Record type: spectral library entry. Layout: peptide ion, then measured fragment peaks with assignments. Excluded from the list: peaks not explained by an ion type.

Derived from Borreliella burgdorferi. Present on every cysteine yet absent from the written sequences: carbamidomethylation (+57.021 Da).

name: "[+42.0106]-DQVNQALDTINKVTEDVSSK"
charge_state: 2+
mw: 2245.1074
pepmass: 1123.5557
productMz: [129.102, 147.113, 234.145, 321.177, 342.180, 420.245, 535.271, 664.317, 765.363, 864.433, 1106.567, 1320.702, 1435.726, 1548.812, 1619.842, 1861.948]
int: [1000, 327, 304, 744, 630, 430, 336, 342, 895, 562, 970, 752, 905, 806, 831, 434]
assignment: ["y1-H2O", "y1", "y2", "y3", "QVN internal", "y4", "y5", "y6", "y7", "y8", "y10", "y12", "y13", "y14", "y15", "y17"]
Reliability: good, 90%